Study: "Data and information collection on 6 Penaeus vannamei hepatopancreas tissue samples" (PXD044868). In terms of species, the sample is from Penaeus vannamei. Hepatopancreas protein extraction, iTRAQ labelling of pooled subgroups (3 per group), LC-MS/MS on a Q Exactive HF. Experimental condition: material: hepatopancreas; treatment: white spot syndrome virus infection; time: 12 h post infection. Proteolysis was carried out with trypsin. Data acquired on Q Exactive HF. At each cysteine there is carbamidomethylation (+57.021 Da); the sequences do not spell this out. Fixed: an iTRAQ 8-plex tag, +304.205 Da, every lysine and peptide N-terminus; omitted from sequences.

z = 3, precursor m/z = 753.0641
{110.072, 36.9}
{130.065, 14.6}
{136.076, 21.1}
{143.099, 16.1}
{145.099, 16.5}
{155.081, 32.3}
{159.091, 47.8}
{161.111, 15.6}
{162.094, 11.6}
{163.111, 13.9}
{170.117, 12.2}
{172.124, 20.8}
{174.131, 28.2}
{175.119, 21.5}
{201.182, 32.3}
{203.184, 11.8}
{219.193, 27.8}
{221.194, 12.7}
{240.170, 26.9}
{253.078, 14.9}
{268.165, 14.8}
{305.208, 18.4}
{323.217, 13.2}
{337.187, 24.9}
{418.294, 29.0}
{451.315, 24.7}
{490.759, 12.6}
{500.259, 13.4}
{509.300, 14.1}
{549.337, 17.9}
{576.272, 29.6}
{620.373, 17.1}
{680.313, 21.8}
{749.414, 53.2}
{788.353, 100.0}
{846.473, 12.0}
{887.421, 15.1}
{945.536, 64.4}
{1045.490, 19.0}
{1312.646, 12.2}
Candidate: LMAEPVPGISAVPDESNAR, confident, 99%
Modified residues: only the fixed ones; Formula: C90[13C]7H161N26[15N]O32S; Calculated monoisotopic mass: 2256.1727 Da; Precursor error: -1.0 ppm; Share of listed intensity explained: 45%; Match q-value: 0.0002
Annotation: internal PG 155.081, y1 175.119, internal PGI 268.165, b1 418.294, b2 549.337, y5 576.272, b3 620.373, b4 749.414, y7 788.353, b5 846.473, y8 887.421, b6 945.536, y10 1045.490, y13 1312.646